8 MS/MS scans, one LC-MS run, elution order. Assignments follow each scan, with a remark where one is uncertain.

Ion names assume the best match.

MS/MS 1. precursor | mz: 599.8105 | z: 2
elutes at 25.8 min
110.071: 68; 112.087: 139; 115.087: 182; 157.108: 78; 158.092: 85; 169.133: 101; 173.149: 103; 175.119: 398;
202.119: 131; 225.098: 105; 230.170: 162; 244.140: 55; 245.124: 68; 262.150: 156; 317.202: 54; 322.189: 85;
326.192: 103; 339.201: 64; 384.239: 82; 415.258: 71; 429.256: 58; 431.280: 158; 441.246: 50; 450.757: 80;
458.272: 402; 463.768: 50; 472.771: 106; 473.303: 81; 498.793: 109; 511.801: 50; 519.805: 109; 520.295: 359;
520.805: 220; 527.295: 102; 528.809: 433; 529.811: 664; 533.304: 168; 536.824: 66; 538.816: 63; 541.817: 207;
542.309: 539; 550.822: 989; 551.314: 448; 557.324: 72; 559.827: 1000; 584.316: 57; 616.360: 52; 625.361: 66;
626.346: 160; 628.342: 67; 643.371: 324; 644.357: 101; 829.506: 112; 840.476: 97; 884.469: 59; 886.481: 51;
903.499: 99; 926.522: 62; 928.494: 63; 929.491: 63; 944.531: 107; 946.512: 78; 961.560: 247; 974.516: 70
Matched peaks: 175.119 (y1), 262.150 (y2), 458.272 (y4), 317.202 (b1), 473.303 (b2), 157.108 (y1-18), 158.092 (y1-17), 244.140 (y2-18), 245.124 (y2-17), 441.246 (y4-17), 527.295 (y5-98), 628.342 (y6-98), 557.324 (b3-17), 643.371 (b4-98), 322.189 (b4-98^2), 926.522 (b7-98), 463.768 (b7-98^2), 550.822 (p-98^2), 112.087 (immonium R-17), 230.170 (whole tag)
Proposed peptides:
1. [TMT6plex]-SRTS[Phospho]PVSR, probability 0.99
Modified residues: a TMT 6/10/11-plex tag on the N-terminus and phosphorylation on S4
Precursor error: -0.5 ppm
Explained intensity: 32%
Species: Homo sapiens

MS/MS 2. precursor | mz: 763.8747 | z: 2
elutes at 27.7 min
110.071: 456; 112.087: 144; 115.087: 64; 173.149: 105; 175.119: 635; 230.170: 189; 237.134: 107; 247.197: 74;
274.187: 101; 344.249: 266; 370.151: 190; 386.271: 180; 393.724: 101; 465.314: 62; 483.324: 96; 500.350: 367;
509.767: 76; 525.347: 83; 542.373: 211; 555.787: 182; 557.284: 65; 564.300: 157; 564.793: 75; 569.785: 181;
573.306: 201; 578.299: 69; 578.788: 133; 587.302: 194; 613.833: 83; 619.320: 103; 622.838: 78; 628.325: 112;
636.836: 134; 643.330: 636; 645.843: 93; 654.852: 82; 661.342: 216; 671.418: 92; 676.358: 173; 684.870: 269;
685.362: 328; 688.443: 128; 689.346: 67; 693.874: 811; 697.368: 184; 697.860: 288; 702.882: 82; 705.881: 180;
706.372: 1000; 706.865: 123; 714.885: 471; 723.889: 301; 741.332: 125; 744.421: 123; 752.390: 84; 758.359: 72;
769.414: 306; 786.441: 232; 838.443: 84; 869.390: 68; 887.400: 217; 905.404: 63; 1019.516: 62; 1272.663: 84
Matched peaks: 175.119 (y1), 274.187 (y2), 386.271 (b1), 542.373 (b2), 671.418 (b3), 786.441 (b4), 393.724 (b4^2), 557.284 (y4-17), 643.330 (y5-98), 758.359 (y6-98), 887.400 (y7-98), 525.347 (b2-17), 769.414 (b4-17), 509.767 (b6-98^2), 578.299 (b7-98^2), 714.885 (p-98^2), 110.071 (immonium H), 112.087 (immonium R-17), 230.170 (whole tag)
Proposed peptides:
1. [TMT6plex]-RREDS[Phospho]YHVR, probability 0.99
Modified residues: a TMT 6/10/11-plex tag on the N-terminus and phosphorylation on S5
Precursor error: -0.3 ppm
Explained intensity: 35%
Species: Homo sapiens

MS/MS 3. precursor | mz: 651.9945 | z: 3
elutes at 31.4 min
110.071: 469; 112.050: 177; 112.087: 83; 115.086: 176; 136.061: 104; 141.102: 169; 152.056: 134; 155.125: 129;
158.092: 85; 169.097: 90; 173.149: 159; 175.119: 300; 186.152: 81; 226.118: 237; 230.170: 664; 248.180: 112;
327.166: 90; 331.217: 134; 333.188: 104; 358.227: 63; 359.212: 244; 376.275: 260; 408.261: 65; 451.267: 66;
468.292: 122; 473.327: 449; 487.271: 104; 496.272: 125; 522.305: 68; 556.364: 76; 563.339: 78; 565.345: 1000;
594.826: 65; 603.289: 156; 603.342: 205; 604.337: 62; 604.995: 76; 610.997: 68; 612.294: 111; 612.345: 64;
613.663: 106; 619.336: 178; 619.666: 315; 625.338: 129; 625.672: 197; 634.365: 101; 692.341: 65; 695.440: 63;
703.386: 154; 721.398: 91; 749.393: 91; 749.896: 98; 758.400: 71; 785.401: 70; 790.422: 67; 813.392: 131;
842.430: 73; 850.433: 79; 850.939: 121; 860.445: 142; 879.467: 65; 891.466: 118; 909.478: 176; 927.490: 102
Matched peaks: 376.275 (y1), 473.327 (y2), 359.212 (b1), 496.272 (b2), 813.392 (b5), 556.364 (y3-98), 522.305 (y7-98^2), 749.393 (y11-98^2), 692.341 (b10-98^2), 331.217 (a1), 785.401 (a5), 619.336 (p-98^3), 110.071 (immonium H), 112.087 (immonium R-17), 230.170 (whole tag), 619.666 (p-98^3 isotope), 749.896 (y11-98^2 isotope)
Proposed peptides:
1. [TMT6plex]-EHTSETTERT[Phospho]PK[TMT6plex], probability 0.85
2. [TMT6plex]-EHTSETT[Phospho]ERTPK[TMT6plex], probability 0.05
Modified residues: a TMT 6/10/11-plex tag on the N-terminus, phosphorylation on T10 and a TMT 6/10/11-plex tag on K12
Precursor error: +0.3 ppm
Explained intensity: 36%
Species: Homo sapiens

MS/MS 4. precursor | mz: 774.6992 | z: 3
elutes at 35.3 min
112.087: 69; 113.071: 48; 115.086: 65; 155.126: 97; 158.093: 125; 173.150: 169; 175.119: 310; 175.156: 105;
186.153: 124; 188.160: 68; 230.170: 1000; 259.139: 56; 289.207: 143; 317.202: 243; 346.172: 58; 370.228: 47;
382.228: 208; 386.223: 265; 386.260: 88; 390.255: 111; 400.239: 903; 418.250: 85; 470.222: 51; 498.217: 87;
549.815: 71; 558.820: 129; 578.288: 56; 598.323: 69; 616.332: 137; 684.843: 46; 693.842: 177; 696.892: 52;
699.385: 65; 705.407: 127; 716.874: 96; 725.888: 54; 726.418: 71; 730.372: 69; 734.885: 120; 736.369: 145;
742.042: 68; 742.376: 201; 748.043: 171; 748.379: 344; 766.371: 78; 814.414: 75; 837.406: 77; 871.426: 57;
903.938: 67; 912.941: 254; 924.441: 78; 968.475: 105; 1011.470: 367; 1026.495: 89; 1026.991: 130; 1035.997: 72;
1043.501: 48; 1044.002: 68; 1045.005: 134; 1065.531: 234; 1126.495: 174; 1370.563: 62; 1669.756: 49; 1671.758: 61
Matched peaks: 175.119 (y1), 578.288 (y5), 766.371 (y7), 837.406 (y8), 924.441 (y9), 1011.470 (y10), 1126.495 (y11), 1370.563 (y13), 912.941 (y15^2), 317.202 (b1), 498.217 (b2), 158.093 (y1-17), 259.139 (y2-17), 346.172 (y3-17), 903.938 (y15-18^2), 400.239 (b2-98), 549.815 (b6-98^2), 289.207 (a1), 470.222 (a2), 742.042 (p-98^3), 699.385 (internal PK[TMT6plex]ED), 814.414 (internal PK[TMT6plex]EDD), 112.087 (immonium R-17), 230.170 (whole tag)
Proposed peptides:
1. [TMT6plex]-ST[Phospho]PK[TMT6plex]EDDSSASTSQSTR, probability 0.98
Modified residues: a TMT 6/10/11-plex tag on the N-terminus, phosphorylation on T2 and a TMT 6/10/11-plex tag on K4
Precursor error: -1.4 ppm
Explained intensity: 50%
Species: Homo sapiens

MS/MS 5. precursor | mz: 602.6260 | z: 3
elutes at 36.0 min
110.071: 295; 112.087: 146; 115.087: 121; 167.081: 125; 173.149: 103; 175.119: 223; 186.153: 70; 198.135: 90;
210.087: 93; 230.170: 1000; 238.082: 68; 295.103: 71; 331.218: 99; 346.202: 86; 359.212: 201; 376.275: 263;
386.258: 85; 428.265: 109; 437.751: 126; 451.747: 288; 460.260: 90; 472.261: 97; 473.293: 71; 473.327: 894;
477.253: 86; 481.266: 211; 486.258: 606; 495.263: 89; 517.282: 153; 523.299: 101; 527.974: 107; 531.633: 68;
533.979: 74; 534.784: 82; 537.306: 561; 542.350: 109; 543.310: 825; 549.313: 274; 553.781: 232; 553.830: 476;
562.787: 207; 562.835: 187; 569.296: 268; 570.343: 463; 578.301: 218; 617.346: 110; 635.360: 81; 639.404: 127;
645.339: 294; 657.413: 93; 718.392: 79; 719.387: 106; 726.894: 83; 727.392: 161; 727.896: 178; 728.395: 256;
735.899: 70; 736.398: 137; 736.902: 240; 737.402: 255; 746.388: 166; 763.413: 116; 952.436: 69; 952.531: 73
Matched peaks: 376.275 (y1), 473.327 (y2), 359.212 (b1), 460.260 (b2), 517.282 (b3), 645.339 (b4), 746.388 (b5), 451.747 (b6^2), 542.350 (y3-98), 639.404 (y4-98), 486.258 (b7-98^2), 534.784 (b8-98^2), 331.218 (a1), 617.346 (a4), 718.392 (a5), 112.087 (immonium R-17), 230.170 (whole tag)
Proposed peptides:
1. [TMT6plex]-ETGQTRS[Phospho]PS[Phospho]PK[TMT6plex], probability 0.99
Modified residues: a TMT 6/10/11-plex tag on the N-terminus, phosphorylation on S7, phosphorylation on S9 and a TMT 6/10/11-plex tag on K11
Precursor error: +1.9 ppm
Explained intensity: 36%
Species: Homo sapiens

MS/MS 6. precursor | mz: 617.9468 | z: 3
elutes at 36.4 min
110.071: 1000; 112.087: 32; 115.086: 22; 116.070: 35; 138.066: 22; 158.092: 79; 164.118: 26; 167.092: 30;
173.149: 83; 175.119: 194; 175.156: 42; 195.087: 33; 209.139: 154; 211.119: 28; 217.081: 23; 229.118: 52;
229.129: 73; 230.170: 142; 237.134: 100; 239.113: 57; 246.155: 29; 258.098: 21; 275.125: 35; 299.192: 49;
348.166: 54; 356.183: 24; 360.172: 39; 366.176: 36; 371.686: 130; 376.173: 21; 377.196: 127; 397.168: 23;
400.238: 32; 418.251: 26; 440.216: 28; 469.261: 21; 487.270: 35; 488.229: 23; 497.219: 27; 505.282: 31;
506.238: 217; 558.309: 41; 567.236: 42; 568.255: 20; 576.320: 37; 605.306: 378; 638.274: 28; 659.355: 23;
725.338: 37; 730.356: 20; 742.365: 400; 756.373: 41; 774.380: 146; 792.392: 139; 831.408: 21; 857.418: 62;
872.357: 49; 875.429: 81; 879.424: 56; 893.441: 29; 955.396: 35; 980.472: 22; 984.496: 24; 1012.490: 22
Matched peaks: 175.119 (y1), 246.155 (y2), 377.196 (y3), 506.238 (y4), 605.306 (y5), 742.365 (y6), 371.686 (y6^2), 879.424 (y7), 440.216 (y7^2), 980.472 (y8), 397.168 (b1), 872.357 (b6), 158.092 (y1-17), 229.129 (y2-17), 360.172 (y3-17), 488.229 (y4-18), 725.338 (y6-17), 400.238 (b2-98), 487.270 (b3-98), 567.236 (b3-18), 558.309 (b4-98), 638.274 (b4-18), 659.355 (b5-98), 774.380 (b6-98), 875.429 (b7-98), 955.396 (b7-18), 1012.490 (b8-98), 209.139 (internal HV-28), 211.119 (internal TH-28), 217.081 (internal TD), 229.118 (internal VE), 237.134 (internal HV), 239.113 (internal TH), 275.125 (internal HH), 348.166 (internal HVE-18), 366.176 (internal HVE), 376.173 (internal THH), 497.219 (internal HVEM), 110.071 (immonium H), 112.087 (immonium R-17), 230.170 (whole tag)
Proposed peptides:
1. [TMT6plex]-S[Phospho]TSATDTHHVEMAR, probability 0.80
2. [TMT6plex]-STSAT[Phospho]DTHHVEMAR, probability 0.15
Species: Homo sapiens

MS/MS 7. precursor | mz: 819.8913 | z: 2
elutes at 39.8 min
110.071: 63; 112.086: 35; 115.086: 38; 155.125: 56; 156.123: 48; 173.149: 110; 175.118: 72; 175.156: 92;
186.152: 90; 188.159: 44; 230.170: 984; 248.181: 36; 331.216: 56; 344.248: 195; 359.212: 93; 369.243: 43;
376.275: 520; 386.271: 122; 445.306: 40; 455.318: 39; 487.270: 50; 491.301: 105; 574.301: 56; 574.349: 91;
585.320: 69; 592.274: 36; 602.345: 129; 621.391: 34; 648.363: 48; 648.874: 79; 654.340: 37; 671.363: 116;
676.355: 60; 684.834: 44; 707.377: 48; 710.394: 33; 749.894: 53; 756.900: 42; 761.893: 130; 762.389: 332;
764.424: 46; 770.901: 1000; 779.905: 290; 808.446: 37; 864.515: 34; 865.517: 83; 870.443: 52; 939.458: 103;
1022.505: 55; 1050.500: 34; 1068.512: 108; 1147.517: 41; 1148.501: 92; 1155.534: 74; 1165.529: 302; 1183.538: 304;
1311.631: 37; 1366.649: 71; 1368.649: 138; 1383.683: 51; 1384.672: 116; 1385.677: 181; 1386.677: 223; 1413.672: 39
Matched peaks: 376.275 (y1), 491.301 (y2), 707.377 (y4), 870.443 (y5), 386.271 (b1), 602.345 (b3), 939.458 (y6-98), 1068.512 (y7-98), 1155.534 (y8-98), 585.320 (b3-17), 671.363 (b4-98), 1050.500 (b7-98), 1165.529 (b8-98), 445.306 (a2), 574.349 (a3), 770.901 (p-98^2), 112.086 (immonium R-17), 230.170 (whole tag)
Proposed peptides:
1. [TMT6plex]-RSES[Phospho]YSEDK[TMT6plex], probability 0.99
Modified residues: a TMT 6/10/11-plex tag on the N-terminus, phosphorylation on S4 and a TMT 6/10/11-plex tag on K9
Precursor error: -1.4 ppm
Explained intensity: 50%
Species: Homo sapiens

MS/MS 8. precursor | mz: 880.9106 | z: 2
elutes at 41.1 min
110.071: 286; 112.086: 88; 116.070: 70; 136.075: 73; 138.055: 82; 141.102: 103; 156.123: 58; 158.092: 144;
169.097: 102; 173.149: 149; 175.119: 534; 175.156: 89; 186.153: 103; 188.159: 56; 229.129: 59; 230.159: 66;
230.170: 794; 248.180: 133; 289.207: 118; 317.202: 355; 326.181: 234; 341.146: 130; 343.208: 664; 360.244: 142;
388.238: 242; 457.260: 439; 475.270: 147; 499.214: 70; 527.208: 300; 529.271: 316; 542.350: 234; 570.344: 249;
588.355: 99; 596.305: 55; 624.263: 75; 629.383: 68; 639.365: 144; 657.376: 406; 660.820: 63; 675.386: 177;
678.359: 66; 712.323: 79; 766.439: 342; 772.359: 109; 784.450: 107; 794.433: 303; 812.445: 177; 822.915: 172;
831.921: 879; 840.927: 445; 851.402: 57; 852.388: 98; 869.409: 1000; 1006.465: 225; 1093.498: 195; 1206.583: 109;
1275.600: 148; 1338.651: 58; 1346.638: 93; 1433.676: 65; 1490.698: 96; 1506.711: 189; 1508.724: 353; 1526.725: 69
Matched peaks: 175.119 (y1), 343.208 (y3), 529.271 (y5), 772.359 (y8), 869.409 (y9), 1006.465 (y10), 317.202 (b1), 388.238 (b2), 475.270 (b3), 588.355 (b4), 158.092 (y1-17), 229.129 (y2-17), 326.181 (y3-17), 851.402 (y9-18), 852.388 (y9-17), 1275.600 (y13-98), 1346.638 (y14-98), 457.260 (b3-18), 570.344 (b4-18), 657.376 (b5-98), 794.433 (b6-98), 596.305 (b11-98^2), 660.820 (b12-98^2), 289.207 (a1), 360.244 (a2), 831.921 (p-98^2), 141.102 (internal PA-28), 169.097 (internal PA), 341.146 (internal PGGE), 527.208 (internal PGGEGE), 110.071 (immonium H), 112.086 (immonium R-17), 230.170 (whole tag)
Proposed peptides:
1. [TMT6plex]-SASLS[Phospho]HPGGEGEPAR, probability 0.85
2. [TMT6plex]-SAS[Phospho]LSHPGGEGEPAR, probability 0.10
Modified residues: a TMT 6/10/11-plex tag on the N-terminus and phosphorylation on S5
Precursor error: -1.5 ppm
Explained intensity: 68%
Species: Homo sapiens

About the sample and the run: Sampled organism(s): Homo sapiens. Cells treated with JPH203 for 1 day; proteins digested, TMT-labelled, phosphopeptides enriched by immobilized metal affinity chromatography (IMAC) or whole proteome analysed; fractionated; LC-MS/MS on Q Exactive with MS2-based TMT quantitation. Recorded for this sample: strain: KKU-055; material: biliary tract cancer cells; extract: IMAC phosphopeptide enrichment. The sample was digested using trypsin. Mass spectrometer: Q Exactive.